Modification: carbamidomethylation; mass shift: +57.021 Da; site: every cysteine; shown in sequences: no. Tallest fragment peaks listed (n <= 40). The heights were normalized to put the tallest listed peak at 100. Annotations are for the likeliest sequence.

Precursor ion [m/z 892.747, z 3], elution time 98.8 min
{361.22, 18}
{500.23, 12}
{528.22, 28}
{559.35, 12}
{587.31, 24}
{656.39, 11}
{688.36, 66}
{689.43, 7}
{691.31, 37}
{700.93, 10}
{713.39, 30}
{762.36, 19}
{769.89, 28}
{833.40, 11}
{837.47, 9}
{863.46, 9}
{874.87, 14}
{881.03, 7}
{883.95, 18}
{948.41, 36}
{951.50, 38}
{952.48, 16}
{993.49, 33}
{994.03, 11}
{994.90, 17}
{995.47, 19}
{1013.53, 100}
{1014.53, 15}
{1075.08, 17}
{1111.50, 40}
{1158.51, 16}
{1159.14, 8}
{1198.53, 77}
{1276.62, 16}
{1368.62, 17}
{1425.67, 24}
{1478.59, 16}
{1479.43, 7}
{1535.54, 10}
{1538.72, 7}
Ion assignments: y2 361.22; a5 or y13-H2O+++ 500.23; b5 528.22; y4 587.31; y5 688.36; y5 iso1 689.43; b6 691.31; y12++ 700.93; y15++ 863.46; b16++ 881.03; b8 951.50; b8 iso1 952.48; y17++ 993.49; b18++ 994.90; y8 1013.53; y8 iso1 1014.53; y18++ 1075.08; b21++ 1158.51; y10 1198.53; b11 1276.62; b13 1478.59; b13 iso1 1479.43; b14 1535.54
Likeliest peptide: (+42.01)-GSFGHYPYPLDSDGKPIDTPEWR 0.99
PTMs: acetylation on the N-terminus
Molecular formula: C123H170N30O38
Bond coverage: 11 of 22
Species: Prymnesium parvum

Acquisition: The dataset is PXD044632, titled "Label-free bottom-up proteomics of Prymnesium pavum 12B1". Species: Prymnesium parvum. Recorded for this sample: strain: 12B1; material: lyophilized cell pellet; extract: tryptic peptides (urea/SDS lysate). enzyme=trypsin. Run on Orbitrap Fusion, fragmented with CID. Expect fragment mass errors of up to 0.5 m/z.